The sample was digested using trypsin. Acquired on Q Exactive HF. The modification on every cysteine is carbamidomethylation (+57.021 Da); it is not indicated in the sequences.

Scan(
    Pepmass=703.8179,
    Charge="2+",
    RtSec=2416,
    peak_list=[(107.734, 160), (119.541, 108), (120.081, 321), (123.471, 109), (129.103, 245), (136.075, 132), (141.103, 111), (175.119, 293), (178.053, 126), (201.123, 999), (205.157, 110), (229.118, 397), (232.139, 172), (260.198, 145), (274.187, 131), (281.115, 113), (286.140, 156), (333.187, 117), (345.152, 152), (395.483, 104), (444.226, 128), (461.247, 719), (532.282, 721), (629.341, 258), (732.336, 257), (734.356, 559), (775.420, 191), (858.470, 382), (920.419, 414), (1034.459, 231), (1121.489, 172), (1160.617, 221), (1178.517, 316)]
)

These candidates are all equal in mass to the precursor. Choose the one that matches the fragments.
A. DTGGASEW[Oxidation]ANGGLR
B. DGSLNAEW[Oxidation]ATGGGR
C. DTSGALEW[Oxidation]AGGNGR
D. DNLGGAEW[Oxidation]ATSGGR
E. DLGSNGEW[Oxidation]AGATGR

E, DLGSNGEW[Oxidation]AGATGR.

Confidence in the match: good, 90%
Labelled peaks: 201.12 = a(2)+; 532.28 = y(6)+; 461.25 = y(5)+; 734.36 = y(7)+; 920.42 = y(9)+; 229.12 = b(2)+; 1178.52 = y(12)+; 175.12 = y(1)+; 1034.46 = y(10)+; 232.14 = y(2)+; 1121.49 = y(11)+; 286.14 = b(3)+; 333.19 = y(3)+